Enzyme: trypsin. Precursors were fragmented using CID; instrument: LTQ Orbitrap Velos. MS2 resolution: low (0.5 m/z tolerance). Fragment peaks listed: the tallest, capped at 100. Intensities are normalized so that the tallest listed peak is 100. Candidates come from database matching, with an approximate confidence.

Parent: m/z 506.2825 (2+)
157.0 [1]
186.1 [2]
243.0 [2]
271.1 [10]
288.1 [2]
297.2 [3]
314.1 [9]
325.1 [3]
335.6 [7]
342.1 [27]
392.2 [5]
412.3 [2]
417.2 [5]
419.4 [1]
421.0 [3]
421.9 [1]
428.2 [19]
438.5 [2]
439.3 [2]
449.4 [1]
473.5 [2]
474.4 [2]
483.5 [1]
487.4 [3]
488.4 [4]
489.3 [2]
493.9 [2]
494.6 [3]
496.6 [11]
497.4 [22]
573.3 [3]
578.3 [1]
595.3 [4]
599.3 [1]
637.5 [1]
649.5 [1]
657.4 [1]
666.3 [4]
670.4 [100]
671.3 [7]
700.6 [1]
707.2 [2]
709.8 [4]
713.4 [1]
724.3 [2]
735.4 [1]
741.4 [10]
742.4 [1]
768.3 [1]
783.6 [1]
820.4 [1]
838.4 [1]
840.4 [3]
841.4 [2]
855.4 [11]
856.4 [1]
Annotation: 670.4 = y(6); 342.1 = b(4); 497.4 = p-H2O^2+; 428.2 = y(8)^2+; 855.4 = y(8); 741.4 = y(7); 271.1 = b(3); 314.1 = a(4); 335.6 = y(6)^2+; 671.3 = y(6) iso1; 417.2 = y(3); 595.3 = b(7); 573.3 = y(5); 325.1 = b(4)-NH3; 243.0 = a(3); 288.1 = y(2); 856.4 = y(8) iso1; 742.4 = y(7) iso1
Candidate peptides:
* GVNAPGVEIR [99%]
PTMs: none; Elemental formula: C43H74N14O14; Monoisotopic mass: 1010.5509 Da; Error: -0.4 ppm; Share of listed intensity explained: 75%; Cleavages seen: 6 of 9; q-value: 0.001; Observed mass: 1010.550 Da